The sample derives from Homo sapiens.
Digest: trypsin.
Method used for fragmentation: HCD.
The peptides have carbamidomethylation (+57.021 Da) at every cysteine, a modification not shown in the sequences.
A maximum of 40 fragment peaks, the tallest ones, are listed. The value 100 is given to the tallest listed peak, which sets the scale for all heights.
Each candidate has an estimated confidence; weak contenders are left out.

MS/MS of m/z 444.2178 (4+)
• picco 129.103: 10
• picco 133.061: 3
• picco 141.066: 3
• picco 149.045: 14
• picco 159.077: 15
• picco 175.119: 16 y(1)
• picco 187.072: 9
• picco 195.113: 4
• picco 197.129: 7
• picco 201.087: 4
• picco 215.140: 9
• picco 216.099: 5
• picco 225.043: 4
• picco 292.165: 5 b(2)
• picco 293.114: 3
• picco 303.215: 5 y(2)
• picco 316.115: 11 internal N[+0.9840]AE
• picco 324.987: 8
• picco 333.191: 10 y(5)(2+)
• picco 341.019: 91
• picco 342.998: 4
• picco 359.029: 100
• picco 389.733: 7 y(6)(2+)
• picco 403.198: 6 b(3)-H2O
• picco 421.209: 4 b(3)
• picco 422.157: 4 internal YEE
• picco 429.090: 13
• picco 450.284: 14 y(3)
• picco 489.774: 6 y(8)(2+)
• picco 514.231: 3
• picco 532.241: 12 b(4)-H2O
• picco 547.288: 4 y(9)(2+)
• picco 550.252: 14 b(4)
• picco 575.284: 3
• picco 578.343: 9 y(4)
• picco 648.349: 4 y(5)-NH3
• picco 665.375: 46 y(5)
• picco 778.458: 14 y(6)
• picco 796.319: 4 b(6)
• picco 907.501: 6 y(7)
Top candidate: KYEEMN[+0.9840]AEISQFKR (0.99)
Formula: C77H120N20O26S
Theoretical neutral mass: 1772.8403 Da
Mass error: +1.0 ppm
Explained intensity: 39%
Bonds covered: 12 of 13
Residues the ladder does not order: K1-Y2